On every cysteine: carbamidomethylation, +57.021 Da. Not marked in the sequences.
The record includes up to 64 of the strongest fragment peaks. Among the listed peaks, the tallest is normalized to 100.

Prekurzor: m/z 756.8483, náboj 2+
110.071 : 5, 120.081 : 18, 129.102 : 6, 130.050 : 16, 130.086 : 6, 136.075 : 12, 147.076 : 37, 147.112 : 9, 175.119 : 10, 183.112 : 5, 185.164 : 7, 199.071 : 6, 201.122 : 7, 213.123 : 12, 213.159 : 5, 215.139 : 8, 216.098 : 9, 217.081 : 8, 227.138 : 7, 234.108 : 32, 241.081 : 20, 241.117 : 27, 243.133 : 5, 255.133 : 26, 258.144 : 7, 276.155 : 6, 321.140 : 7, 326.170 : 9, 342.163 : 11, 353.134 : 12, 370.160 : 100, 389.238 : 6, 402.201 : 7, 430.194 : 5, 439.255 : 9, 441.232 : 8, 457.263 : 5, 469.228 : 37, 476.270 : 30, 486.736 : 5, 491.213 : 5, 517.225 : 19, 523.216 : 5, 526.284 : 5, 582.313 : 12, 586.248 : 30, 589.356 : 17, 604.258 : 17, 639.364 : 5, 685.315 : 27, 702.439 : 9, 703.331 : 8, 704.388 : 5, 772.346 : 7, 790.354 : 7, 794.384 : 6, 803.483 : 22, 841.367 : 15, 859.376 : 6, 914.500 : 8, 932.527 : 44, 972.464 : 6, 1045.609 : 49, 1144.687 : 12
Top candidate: [+26.0157]-IDFDSVSSIMASSQ (90%)
Modified residues: an acetaldehyde adduct on the N-terminus | Calculated mass: 1511.6814 Da | Backbone bonds with an ion: 10 of 13 | Protein: Eukaryotic translation initiation factor 3 subunit K (Eif3k, Q9DBZ5) | Location: 205-218 | Organism: Mus musculus | Observed mass: 1511.682 Da | Order not shown by the fragments: I1-D2, S8-I9, M10-A11
Interpreted peaks: {"immonium F": 120.081, "y1-NH3": 130.050, "y1": 147.076, "y2-H2O": 216.098, "y2-NH3": 217.081, "a2": 227.138, "y2": 234.108, "b2": 255.133, "y3": 321.140, "b3": 402.201, "b4": 517.225, "y5": 523.216, "b5-H2O": 586.248, "b5": 604.258, "b6-H2O": 685.315, "b6": 703.331, "b7-H2O": 772.346, "b7": 790.354, "b8-H2O": 859.376, "b9-H2O": 972.464}

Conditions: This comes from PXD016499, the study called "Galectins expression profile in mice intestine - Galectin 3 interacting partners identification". In terms of species, the sample is from Mus musculus. Digest: trypsin. Peptide fragmentation: HCD.